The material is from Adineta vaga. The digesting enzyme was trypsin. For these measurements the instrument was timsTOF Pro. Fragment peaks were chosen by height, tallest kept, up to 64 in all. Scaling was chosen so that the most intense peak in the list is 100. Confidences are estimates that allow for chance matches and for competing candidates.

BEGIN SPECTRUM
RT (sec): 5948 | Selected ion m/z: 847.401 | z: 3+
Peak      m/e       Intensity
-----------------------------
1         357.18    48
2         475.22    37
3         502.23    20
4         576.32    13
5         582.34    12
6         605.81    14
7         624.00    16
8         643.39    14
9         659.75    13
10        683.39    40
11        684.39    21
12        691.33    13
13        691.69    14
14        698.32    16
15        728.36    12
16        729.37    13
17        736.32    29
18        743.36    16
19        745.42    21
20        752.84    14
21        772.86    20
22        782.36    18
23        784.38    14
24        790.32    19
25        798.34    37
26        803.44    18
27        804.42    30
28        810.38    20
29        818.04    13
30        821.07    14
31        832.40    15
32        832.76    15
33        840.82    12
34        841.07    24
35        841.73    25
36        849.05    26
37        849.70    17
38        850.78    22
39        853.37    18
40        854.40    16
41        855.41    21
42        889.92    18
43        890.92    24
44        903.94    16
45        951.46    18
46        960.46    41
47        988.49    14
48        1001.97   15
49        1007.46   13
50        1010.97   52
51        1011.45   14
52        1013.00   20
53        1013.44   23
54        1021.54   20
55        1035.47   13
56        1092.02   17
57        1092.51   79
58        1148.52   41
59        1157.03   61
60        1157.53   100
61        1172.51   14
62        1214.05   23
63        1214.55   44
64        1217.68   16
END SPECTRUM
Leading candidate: INEYTDFIHEMSDVYTFFLR [confident, 99%]
Modified residues: none
Matched intensity: 47%
Bond coverage: 10 of 19
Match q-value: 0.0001
Order not fixed by the main ion series: F7-I8, H9-D13, V14-Y15, F17-R20
Assigned peaks:
  357.18 b3
  502.23 b4-18
  582.34 y4
  683.39 y5
  736.32 b6
  772.86 y12^2
  798.34 b13^2
  841.73 parent-17^3
  951.46 y15-18^2
  960.46 y15^2
  1001.97 y16-18^2
  1010.97 y16^2
  1092.51 y17^2
  1148.52 y18-17^2
  1157.03 y18^2
  1157.53 y18^2+i
  1214.05 y19^2
  1214.55 y19^2+i